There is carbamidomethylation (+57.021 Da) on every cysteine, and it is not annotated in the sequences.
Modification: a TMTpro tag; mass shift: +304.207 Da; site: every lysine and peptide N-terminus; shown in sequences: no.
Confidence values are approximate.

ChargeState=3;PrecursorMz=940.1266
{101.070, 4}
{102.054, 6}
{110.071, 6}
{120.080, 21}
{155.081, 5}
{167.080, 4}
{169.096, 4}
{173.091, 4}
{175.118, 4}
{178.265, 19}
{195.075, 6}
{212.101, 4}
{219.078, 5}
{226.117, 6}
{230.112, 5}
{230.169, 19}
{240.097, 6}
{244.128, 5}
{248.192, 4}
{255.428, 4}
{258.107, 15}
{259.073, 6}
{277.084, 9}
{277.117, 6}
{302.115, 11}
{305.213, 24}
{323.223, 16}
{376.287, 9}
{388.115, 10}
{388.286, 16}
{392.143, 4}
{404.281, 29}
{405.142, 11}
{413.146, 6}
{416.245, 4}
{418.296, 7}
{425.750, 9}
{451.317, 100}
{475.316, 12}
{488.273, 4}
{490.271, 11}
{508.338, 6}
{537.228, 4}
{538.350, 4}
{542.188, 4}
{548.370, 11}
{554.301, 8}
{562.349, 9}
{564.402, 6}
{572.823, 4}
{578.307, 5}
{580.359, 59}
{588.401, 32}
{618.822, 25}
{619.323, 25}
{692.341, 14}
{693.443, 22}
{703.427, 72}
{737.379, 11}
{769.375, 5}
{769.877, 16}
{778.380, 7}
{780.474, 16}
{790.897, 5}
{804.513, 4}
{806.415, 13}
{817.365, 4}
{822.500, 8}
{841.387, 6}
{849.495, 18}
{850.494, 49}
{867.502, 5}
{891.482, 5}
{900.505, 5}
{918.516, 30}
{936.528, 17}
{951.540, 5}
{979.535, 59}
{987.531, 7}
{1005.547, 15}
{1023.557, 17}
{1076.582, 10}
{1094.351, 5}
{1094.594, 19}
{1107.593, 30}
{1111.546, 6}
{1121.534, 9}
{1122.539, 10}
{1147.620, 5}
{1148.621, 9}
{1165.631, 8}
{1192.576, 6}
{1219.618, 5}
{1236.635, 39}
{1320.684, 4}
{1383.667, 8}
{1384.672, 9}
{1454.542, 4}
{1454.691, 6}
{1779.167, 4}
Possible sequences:
1) VALDFEQEM(ox)ATAASS(ph)SSLEK, probability 0.55
2) VALDFEQEM(ox)ATAASSS(ph)SLEK, probability 0.35
Observed mass: 2817.358 Da
Peak annotations (first sequence):
ion	m/z
y1	451.317
b4	703.427
y2	580.359
b6	979.535
b5	850.494
b8	1236.635
b3	588.401
b7	1107.593
b1	404.281
tag ion	305.213
y3	693.443
imm(F)	120.080
y8-H3PO4	1094.594
y5-H2O	849.495
y6-H3PO4	936.528
y7-H3PO4	1023.557
y4	780.474
int(EQ)	258.107
b2	475.316
int(QEM(ox))	405.142
y7 isotope	1122.539
b9 isotope	1384.672
int(EM(ox))	277.084
a1	376.287
y2-H2O	562.349
y7	1121.534
y9-H3PO4	1165.631
b9	1383.667
a5	822.500
int(EM(ox)-H2O)	259.073
int(FE)	277.117
y8	1192.576
int(EQ-H2O)	240.097
imm(E)	102.054
int(ATA-H2O)	226.117
a6	951.540
b8-NH3	1219.618
y5	867.502
int(M(ox)A)	219.078
int(ATA)	244.128
int(AAS)	230.112
int(AT-H2O)	155.081
int(DFE)	392.143
int(AAS-H2O)	212.101
imm(Q)	101.070
int(AT)	173.091

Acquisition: Experimental condition: fraction: 6. The digesting enzyme was trypsin. The experiment used HCD for fragmentation.